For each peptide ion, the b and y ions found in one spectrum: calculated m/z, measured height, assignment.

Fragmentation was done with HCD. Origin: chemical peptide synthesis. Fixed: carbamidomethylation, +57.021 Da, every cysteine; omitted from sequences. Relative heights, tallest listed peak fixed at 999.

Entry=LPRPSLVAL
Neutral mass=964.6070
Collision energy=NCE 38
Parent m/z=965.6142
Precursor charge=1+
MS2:
[211.144,50] [b2]
[367.245,430] [b3]
[551.330,40] [b5]
[599.376,90] [y6]
[664.414,50] [b6]
[755.477,110] [y7]
[763.482,60] [b7]
[834.520,90] [b8]
[852.530,999] [y8]

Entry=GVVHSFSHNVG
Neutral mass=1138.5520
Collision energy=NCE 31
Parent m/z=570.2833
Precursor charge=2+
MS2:
[157.097,60] [b2]
[175.108,20] [y2]
[256.166,30] [b3]
[289.151,40] [y3]
[393.224,100] [b4]
[426.210,260] [y4]
[442.704,180] [y8(2+)]
[480.257,30] [b5]
[483.233,999] [b9(2+)]
[492.238,80] [y9(2+)]
[513.242,30] [y5]
[532.767,190] [b10(2+)]
[541.773,10] [y10(2+)]
[627.325,10] [b6]
[660.310,40] [y6]
[714.357,60] [b7]
[747.342,110] [y7]
[851.416,60] [b8]
[884.401,110] [y8]
[965.459,20] [b9]
[983.469,20] [y9]

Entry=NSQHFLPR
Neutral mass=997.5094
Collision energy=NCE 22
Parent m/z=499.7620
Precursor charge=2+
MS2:
[175.119,150] [y1]
[202.082,140] [b2]
[272.172,699] [y2]
[330.141,200] [b3]
[335.195,300] [y5(2+)]
[385.256,460] [y3]
[399.224,340] [y6(2+)]
[442.741,669] [y7(2+)]
[467.200,370] [b4]
[532.324,709] [y4]
[614.268,350] [b5]
[669.383,999] [y5]
[727.352,450] [b6]
[797.442,240] [y6]
[824.405,30] [b7]

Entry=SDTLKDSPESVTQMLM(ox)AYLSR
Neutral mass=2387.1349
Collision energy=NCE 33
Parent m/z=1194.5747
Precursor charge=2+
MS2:
[175.119,182] [y1]
[203.066,68] [b2]
[262.151,295] [y2]
[304.114,999] [b3]
[375.235,227] [y3]
[417.198,272] [b4]
[538.298,250] [y4]
[545.293,68] [b5]
[609.336,340] [y5]
[660.320,999] [b6]
[747.352,726] [b7]
[756.371,91] [y6]
[869.455,182] [y7]
[973.447,91] [b9]
[986.479,363] [y17(2+)]
[1000.495,204] [y8]
[1043.021,68] [y18(2+)]
[1093.545,295] [y19(2+)]
[1128.554,182] [y9]
[1229.602,386] [y10]
[1415.702,182] [y12]
[1641.797,409] [y14]
[1728.829,91] [y15]
[1779.814,68] [b16]

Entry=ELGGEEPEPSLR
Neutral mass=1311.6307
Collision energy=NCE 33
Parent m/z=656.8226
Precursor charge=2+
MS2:
[175.119,60] [y1]
[243.134,70] [b2]
[288.203,20] [y2]
[300.155,10] [b3]
[349.695,70] [y6(2+)]
[357.177,20] [b4]
[375.235,20] [y3]
[472.288,460] [y4]
[486.219,20] [b5]
[601.330,40] [y5]
[615.262,10] [b6]
[698.383,999] [y6]
[827.426,210] [y7]
[956.468,60] [y8]
[1013.490,70] [y9]
[1070.511,330] [y10]

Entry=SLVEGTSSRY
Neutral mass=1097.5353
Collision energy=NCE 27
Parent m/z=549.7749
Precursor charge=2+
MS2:
[182.081,40] [y1]
[201.123,699] [b2]
[300.192,230] [b3]
[338.182,10] [y2]
[425.214,50] [y3]
[429.234,60] [b4]
[449.717,150] [y8(2+)]
[512.246,120] [y4]
[613.294,120] [y5]
[670.315,819] [y6]
[799.358,999] [y7]
[898.427,579] [y8]
[917.469,20] [b9]